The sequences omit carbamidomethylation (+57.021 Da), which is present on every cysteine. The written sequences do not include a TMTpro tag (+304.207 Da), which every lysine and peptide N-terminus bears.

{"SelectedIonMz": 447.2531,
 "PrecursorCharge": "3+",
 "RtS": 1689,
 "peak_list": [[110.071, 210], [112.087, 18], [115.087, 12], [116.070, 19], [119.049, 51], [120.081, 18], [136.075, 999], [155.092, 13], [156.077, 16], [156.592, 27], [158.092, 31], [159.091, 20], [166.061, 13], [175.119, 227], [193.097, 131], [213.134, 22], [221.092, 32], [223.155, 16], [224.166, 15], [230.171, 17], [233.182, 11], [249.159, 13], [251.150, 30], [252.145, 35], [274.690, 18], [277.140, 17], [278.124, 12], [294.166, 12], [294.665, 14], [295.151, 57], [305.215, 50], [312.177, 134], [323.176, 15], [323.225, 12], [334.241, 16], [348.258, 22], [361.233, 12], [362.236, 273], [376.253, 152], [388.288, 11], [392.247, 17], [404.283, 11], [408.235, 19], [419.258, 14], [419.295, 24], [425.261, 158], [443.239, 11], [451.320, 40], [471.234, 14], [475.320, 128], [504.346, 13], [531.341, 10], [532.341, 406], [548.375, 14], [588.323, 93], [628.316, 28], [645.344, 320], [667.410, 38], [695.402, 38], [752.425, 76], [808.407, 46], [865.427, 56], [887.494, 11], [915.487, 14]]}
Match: GIGYGYLHR - 99%
Mods: only the fixed ones; Calculated mass: 1338.7369 Da; Mass error: +0.4 ppm; Intensity explained: 85%; Backbone bonds with an ion: 8 of 8; Cleavage: one end was not made by the enzyme; Order not shown by the fragments: none
Peak annotations:
mz,ion
110.071,Imm-H
112.087,Imm-R-NH3
136.075,Imm-Y
156.592,y2(2+)
158.092,y1-NH3
175.119,y1
193.097,int. GY-CO
213.134,y3(2+)
221.092,int. GY
223.155,int. LH-CO
251.150,int. LH
294.166,y2-H2O
294.665,y4(2+)
295.151,y2-NH3
305.215,whole tag
312.177,y2
323.176,y5(2+)
334.241,a1
362.236,b1
408.235,y3-NH3
425.261,y3
471.234,int. GYLH
475.320,b2
504.346,a3
532.341,b3
588.323,y4
628.316,y5-NH3
645.344,y5
667.410,a4
695.402,b4
752.425,b5
808.407,y6
865.427,y7
887.494,a6
915.487,b6

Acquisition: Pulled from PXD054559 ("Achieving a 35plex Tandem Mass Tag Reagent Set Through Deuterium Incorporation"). The sample was obtained from Homo sapiens. Experimental condition: material: cells. Proteolysis: trypsin. These are HCD spectra.